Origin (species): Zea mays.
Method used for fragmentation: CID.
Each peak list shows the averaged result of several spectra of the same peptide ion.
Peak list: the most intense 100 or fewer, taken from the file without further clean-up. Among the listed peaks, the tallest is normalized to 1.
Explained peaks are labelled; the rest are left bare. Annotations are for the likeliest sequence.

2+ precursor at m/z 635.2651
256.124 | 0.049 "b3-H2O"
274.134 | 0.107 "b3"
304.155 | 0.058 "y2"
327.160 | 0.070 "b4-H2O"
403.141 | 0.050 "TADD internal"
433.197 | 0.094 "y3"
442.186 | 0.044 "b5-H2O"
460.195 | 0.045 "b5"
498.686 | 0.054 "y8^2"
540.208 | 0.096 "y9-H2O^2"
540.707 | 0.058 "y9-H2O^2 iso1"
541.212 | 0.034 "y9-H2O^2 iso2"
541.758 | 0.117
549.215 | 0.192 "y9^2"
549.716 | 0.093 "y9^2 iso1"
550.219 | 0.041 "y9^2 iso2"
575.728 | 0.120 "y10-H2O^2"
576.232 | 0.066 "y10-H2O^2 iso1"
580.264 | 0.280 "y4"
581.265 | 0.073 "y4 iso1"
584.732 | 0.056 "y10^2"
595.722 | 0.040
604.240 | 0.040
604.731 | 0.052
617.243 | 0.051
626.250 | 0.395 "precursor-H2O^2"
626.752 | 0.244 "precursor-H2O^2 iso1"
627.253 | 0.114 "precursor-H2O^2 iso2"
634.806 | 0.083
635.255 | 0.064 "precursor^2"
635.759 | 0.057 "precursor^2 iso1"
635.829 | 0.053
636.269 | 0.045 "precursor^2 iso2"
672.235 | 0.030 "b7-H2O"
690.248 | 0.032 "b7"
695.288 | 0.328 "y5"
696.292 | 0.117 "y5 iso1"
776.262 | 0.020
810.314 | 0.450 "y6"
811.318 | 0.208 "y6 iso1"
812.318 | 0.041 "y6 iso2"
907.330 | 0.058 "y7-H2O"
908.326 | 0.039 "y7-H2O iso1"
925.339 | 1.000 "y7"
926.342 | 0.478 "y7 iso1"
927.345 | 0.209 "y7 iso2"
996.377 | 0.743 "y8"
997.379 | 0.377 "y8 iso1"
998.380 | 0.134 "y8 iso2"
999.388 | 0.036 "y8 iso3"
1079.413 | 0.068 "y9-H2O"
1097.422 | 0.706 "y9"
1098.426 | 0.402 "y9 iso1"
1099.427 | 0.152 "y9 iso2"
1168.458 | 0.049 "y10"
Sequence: TATADDDFEER (confidence 99%)
Mods: none
Calculated mass: 1268.5157 Da
Matched intensity: 95%
Cleavages seen: 9 of 10